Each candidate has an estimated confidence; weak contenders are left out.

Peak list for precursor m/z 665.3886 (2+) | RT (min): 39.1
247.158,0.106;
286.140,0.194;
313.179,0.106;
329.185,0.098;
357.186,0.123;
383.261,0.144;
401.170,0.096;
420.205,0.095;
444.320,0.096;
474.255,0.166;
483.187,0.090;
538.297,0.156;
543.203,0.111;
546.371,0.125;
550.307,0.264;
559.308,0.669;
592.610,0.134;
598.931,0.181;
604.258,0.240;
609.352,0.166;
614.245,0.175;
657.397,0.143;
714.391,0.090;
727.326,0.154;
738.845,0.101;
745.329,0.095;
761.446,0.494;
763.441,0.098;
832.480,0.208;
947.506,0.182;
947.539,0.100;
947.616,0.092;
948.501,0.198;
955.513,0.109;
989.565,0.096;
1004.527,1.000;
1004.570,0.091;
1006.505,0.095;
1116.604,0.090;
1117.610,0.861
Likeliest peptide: IVIGDASETALLK
Confidence: high
Mods: none
Elemental formula: C59H104N14O20
Calculated mass: 1328.7551 Da
Matched intensity: 55%
Backbone bonds with an ion: 6 of 12
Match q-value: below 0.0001
Identified fragments:
internal IGD	286.140
b4	383.261
y4	444.320
y9++	474.255
y11-H2O++	550.307
y11++	559.308
y7	761.446
y8	832.480
y9	947.506
y10	1004.527
y11	1117.610

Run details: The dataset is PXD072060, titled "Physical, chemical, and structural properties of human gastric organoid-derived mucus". Species listed for the study: Homo sapiens and Sus scrofa domesticus. The protein sample was treated with trypsin for digestion. For these measurements the instrument was Bruker Daltonics timsTOF series.